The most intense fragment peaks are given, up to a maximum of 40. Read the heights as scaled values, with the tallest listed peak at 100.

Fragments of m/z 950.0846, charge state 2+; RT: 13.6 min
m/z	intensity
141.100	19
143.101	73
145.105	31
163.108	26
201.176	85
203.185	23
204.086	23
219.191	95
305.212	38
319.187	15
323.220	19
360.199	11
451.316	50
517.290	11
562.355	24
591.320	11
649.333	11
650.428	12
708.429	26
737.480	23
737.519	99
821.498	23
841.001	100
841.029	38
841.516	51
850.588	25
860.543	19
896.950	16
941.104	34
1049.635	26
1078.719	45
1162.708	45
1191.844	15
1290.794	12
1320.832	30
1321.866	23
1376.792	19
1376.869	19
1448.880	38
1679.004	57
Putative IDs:
1. [iTRAQ8plex]-K[iTRAQ8plex]LVEIEQK[iTRAQ8plex]: 0.98
PTMs: an iTRAQ 8-plex tag on the N-terminus, an iTRAQ 8-plex tag on K1 and an iTRAQ 8-plex tag on K8 | Monoisotopic mass: 1898.1969 Da | Precursor mass error: -22.2 ppm | Bonds covered: 6 of 7 | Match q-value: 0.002 | Order not fixed by the main ion series: V3-E4
Interpreted peaks:
305.21  intact tag
451.32  y1+
562.36  y2-NH3+
708.43  y3+
737.52  b1+
821.50  y4+
850.59  b2+
941.10  p-H2O++
1049.64  y6+
1078.72  b4+
1162.71  y7+
1320.83  b6+
1448.88  b7+

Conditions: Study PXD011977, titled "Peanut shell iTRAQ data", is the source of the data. Sample from Arachis hypogaea. Conditions of this sample: run type: fraction series; material: shell; extract: high-pH reversed-phase peptide fraction; itraq channels: mixed treatment conditions. Protein cleavage by trypsin. The mass spectrometer used for acquisition was TripleTOF 5600.